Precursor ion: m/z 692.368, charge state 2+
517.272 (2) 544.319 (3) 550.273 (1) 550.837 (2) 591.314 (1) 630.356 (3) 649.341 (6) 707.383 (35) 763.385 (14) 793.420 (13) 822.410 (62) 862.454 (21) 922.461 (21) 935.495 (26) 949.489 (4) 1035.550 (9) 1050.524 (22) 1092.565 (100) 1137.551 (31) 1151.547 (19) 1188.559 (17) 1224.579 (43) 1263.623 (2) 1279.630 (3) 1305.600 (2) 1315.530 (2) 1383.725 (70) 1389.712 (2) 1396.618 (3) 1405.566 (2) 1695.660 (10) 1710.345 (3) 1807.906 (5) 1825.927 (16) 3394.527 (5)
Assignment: YKGIEYLAEAAR, probability 99%
Modifications: none; Formula: C63H98N16O19; Theoretical neutral mass: 1382.7194 Da; Explained intensity: 38%; Protein: Uncharacterized protein (CD630_15810, Q186D6); Location: 112-123; Taxon: Clostridioides difficile; Neutral mass: 1382.721 Da; Order not fixed by the main ion series: Y1-K2, A8-R12
Marked peaks:
y10: 1092.565
precursor: 1383.725
y8: 922.461
y7: 793.420
y9: 1035.550
y6: 630.356
y5: 517.272
b5: 591.314

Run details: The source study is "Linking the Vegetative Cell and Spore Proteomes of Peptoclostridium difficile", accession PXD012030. The sample comes from Clostridioides difficile 630. Experimental condition: strain: 630; method: 15N metabolic labelling; ZIC-HILIC fractionation; nanoLC FT-ICR MS/MS. Protein digestion was performed with trypsin.